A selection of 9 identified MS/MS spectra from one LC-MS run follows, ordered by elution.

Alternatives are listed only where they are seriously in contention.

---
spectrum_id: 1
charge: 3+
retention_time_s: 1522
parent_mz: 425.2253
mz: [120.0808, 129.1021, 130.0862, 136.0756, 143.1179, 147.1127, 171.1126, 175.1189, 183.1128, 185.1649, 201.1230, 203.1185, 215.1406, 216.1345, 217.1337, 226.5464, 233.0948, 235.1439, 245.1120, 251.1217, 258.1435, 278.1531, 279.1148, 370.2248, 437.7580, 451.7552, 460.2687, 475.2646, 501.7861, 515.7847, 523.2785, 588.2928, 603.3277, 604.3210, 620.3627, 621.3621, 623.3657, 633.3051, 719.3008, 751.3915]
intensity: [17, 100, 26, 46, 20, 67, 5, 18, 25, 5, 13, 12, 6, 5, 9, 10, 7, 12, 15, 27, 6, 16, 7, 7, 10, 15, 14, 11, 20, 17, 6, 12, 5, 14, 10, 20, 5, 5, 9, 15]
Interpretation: EVGINKEDIEK
Assignment confidence: probable
Chemical formula: C54H92N14O21; Cleavages seen: 3 of 10
Fragment assignments: y1+ (147.11) | y5+ (633.31) | y9++ (523.28) | y1-H2O+ (129.10) | y1-NH3+ (130.09) | a2+ (201.12) | a3+ (258.14)

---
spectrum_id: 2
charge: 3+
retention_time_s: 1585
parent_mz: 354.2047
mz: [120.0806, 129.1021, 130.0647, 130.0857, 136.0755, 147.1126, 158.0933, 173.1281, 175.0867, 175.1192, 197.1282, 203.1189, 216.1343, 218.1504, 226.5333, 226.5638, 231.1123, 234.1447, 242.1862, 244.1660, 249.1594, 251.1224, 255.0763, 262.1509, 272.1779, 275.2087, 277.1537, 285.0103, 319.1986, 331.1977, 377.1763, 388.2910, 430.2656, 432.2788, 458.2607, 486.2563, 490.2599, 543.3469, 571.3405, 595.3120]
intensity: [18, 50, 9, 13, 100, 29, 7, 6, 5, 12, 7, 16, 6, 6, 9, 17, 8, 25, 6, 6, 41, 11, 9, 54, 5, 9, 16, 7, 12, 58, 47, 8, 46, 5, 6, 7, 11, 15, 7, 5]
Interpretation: LKESLIDSR
Assignment confidence: confident
Chemical formula: C45H81N13O16; Cleavages seen: 6 of 8
Fragment assignments: y1+ (175.12) | y2+ (262.15) | y3+ (377.18) | y4+ (490.26) | b2+ (242.19) | b4+ (458.26) | b5+ (571.34) | y1-NH3+ (158.09) | a4+ (430.27) | a5+ (543.35)

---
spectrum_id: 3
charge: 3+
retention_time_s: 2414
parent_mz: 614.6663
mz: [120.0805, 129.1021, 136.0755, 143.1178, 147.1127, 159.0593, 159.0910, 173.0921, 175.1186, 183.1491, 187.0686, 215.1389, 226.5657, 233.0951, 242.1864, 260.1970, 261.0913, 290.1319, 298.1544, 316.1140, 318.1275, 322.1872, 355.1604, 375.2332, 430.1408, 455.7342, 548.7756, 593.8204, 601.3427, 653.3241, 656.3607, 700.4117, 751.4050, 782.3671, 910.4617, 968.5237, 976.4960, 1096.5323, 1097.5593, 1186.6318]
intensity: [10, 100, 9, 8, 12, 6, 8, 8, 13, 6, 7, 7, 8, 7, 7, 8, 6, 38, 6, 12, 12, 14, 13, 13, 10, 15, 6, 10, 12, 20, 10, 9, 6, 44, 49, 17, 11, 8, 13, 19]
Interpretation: IKGEEVPIEEDLKGASK
Assignment confidence: probable
Chemical formula: C80H136N20O29; Cleavages seen: 4 of 16
Fragment assignments: y1+ (147.11) | y9+ (976.50) | y11+ (1186.63) | y11++ (593.82) | b2+ (242.19) | b6+ (656.36) | y1-H2O+ (129.10) | y4-NH3++ (173.09)

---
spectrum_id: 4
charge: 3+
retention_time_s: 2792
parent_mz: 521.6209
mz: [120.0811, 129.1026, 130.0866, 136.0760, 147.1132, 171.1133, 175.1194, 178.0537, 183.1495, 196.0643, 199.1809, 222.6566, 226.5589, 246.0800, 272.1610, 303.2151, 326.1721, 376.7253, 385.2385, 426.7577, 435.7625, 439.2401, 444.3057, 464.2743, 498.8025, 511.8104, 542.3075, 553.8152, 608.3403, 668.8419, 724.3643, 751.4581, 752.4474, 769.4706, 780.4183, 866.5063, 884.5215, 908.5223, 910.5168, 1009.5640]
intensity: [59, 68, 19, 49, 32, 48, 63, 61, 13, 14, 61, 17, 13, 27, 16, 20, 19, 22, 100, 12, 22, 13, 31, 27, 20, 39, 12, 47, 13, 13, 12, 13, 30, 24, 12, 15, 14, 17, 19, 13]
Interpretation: LLDDPTTAKGYLQK
Assignment confidence: probable
Chemical formula: C70H115N17O23; Cleavages seen: 6 of 13
Fragment assignments: y1+ (147.11) | y5+ (608.34) | y8+ (908.52) | y9+ (1009.56) | y10++ (553.82) | y12++ (668.84) | y1-H2O+ (129.10) | y1-NH3+ (130.09) | a2+ (199.18) | Y immonium (136.08)

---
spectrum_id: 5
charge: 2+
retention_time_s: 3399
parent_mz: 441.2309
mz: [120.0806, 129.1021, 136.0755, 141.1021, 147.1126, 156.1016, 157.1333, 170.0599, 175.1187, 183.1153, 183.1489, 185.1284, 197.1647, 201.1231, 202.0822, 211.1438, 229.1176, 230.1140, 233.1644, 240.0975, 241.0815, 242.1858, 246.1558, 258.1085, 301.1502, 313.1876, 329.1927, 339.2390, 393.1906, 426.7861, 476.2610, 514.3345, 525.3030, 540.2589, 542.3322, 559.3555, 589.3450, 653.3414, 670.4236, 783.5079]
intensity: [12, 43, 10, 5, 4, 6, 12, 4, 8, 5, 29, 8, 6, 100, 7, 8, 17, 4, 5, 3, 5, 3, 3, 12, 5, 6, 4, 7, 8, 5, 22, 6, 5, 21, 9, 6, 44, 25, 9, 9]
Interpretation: DILFM(+15.99)AR
Assignment confidence: confident
Chemical formula: C39H64N10O11S; Cleavages seen: 5 of 6
Fragment assignments: y1+ (175.12) | y2+ (246.16) | y3+ (393.19) | y4+ (540.26) | y5+ (653.34) | b2+ (229.12) | y3-CH4SO+ (329.19) | y4-CH4SO+ (476.26) | y5-CH4SO+ (589.35) | a2+ (201.12) | F immonium (120.08)

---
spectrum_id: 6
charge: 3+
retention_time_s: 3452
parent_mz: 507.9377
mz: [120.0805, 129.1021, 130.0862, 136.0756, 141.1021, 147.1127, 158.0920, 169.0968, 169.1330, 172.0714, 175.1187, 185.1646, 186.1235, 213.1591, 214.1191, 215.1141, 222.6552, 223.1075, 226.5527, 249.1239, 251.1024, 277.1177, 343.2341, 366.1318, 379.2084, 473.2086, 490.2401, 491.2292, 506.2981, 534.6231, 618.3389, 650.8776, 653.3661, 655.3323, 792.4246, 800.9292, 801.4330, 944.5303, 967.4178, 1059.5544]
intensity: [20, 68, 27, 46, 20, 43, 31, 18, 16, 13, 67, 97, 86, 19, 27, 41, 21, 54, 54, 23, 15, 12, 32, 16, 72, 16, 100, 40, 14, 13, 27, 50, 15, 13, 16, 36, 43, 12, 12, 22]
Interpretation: IVSYDYKFYPVK
Assignment confidence: confident
Chemical formula: C76H108N14O19; Cleavages seen: 7 of 11
Fragment assignments: y1+ (147.11) | y3+ (343.23) | y4+ (506.30) | y5+ (653.37) | y7+ (944.53) | y8+ (1059.55) | y10++ (655.33) | b2+ (213.16) | y1-H2O+ (129.10) | y1-NH3+ (130.09) | a2+ (185.16) | internal SYD (366.13) | F immonium (120.08) | Y immonium (136.08)

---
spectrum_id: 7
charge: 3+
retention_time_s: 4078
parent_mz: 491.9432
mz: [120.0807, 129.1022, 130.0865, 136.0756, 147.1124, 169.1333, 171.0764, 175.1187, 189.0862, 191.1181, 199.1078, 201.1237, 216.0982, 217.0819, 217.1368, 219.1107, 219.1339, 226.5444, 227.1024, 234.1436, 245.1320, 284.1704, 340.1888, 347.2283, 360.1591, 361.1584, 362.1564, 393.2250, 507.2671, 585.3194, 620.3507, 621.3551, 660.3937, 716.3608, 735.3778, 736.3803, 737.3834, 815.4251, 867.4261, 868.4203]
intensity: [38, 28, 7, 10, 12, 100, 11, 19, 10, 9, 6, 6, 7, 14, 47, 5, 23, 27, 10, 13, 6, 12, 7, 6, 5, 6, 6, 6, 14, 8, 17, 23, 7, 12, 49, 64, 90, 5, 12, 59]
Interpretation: NETLKEVAEIISK
Assignment confidence: probable
Chemical formula: C64H112N16O23; Cleavages seen: 4 of 12
Fragment assignments: y1+ (147.11) | y2+ (234.14) | y3+ (347.23) | y6+ (660.39) | y1-H2O+ (129.10) | y1-NH3+ (130.09) | a2+ (216.10)

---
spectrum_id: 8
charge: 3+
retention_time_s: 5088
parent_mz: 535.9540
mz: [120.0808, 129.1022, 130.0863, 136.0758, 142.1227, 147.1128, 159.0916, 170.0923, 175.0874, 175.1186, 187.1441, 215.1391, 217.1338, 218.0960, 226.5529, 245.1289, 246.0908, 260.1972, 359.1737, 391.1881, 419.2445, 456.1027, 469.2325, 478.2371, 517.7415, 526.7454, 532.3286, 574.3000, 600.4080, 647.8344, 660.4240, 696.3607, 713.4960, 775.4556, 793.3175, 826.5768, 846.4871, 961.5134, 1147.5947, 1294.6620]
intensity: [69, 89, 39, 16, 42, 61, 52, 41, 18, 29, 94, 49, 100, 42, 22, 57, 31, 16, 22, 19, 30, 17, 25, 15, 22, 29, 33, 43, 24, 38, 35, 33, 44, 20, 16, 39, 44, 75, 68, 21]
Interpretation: ITPFWDADKLMLR
Assignment confidence: confident
Chemical formula: C75H116N18O19S; Cleavages seen: 10 of 12
Fragment assignments: y1+ (175.12) | y3+ (419.24) | y4+ (532.33) | y5+ (660.42) | y6+ (775.46) | y7+ (846.49) | y8+ (961.51) | y9+ (1147.59) | y9++ (574.30) | y10+ (1294.66) | y10++ (647.83) | y11++ (696.36) | b2+ (215.14) | a2+ (187.14) | internal PF-CO (217.13) | internal PF (245.13) | F immonium (120.08) | W immonium (159.09)

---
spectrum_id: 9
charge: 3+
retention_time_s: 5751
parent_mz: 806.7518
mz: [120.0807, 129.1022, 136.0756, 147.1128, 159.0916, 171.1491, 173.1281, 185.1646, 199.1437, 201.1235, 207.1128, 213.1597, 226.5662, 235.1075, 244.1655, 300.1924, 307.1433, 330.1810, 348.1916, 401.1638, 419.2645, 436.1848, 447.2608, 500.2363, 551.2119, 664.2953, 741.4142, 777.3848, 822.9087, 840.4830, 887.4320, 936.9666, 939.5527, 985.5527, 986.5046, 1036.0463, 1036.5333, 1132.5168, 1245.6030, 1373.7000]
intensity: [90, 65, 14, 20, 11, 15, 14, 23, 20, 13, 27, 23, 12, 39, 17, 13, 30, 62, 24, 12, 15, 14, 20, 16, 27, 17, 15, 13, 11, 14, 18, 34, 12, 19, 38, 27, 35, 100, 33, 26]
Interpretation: FSIVVVEDGVKLPEEIIDEC(+57.02)K
Assignment confidence: confident
Chemical formula: C108H176N24O36S; Cleavages seen: 15 of 20
Fragment assignments: y1+ (147.11) | y2+ (307.14) | y3+ (436.18) | y4+ (551.21) | y5+ (664.30) | y6+ (777.38) | y9+ (1132.52) | y10+ (1245.60) | y11+ (1373.70) | y14++ (822.91) | y15++ (887.43) | y16++ (936.97) | y17++ (986.50) | b2+ (235.11) | b3+ (348.19) | b4+ (447.26) | y1-H2O+ (129.10) | b3-H2O+ (330.18) | a2+ (207.11) | a4+ (419.26) | internal VV-CO (171.15) | internal SI-CO (173.13) | internal IV-CO (185.16) | internal VV (199.14) | internal SI (201.12) | internal IV (213.16) | internal SIV (300.19) | internal VEDG (401.16) | F immonium (120.08)

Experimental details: Source species: Fervidobacterium pennivorans DSM 9078. Sample details: strain: DSM 9078; genome: CP003260. The proteins had been digested by trypsin. Mass spectrometer: Orbitrap Exploris 480.